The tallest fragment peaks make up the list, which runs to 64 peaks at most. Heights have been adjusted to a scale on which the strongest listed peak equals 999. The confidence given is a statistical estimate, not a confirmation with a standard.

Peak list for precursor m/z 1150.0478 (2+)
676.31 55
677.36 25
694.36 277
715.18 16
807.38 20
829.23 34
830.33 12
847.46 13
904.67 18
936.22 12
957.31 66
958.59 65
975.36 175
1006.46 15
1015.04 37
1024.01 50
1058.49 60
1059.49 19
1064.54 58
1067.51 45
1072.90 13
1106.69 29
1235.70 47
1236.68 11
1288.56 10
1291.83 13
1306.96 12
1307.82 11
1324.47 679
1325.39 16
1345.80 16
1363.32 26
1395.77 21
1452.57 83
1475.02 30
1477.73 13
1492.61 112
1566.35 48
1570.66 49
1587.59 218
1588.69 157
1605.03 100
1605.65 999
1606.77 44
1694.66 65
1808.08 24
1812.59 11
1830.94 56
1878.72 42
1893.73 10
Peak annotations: 676.31 y(6)-H2O | 677.36 y(6)-H2O M+1 | 694.36 y(6) | 807.38 y(7) | 829.23 b(8)-H2O | 957.31 b(10)-H2O | 975.36 b(10) | 1064.54 y(9) | 1235.70 b(12) | 1236.68 b(12) M+1 | 1324.47 y(11) | 1325.39 y(11) M+1 | 1395.77 y(12) | 1452.57 y(13) | 1492.61 b(14) | 1587.59 b(15)-H2O | 1605.65 b(15) | 1606.77 b(15) M+1 | 1694.66 y(15) | 1830.94 b(17) | 1878.72 y(17)
Rank 1: VYGTALQNGAPYQEIPQSESF - very high, 99%
Error: +0.3 ppm; Matched intensity: 77%; Cleavages seen: 9 of 20; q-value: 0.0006; From protein: 23S rRNA (guanosine(2553)-2'-O)-methyltransferase RlmP (rlmP, P94538); Residues: 179-199; Measured neutral mass: 2298.081 Da; Peptide ends: one end was not made by the enzyme; Order taken from the database: V1-T4, A5-L6, Q7-N8, P11-Y12, Q13-E14, P16-Q17, S18-F21

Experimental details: The biological material was derived from Bacillus subtilis subsp. subtilis str. 168. Digestion protease: trypsin. Measurements were performed with Q Exactive Plus as the instrument. The fragment scans are low resolution (about ±0.5 m/z).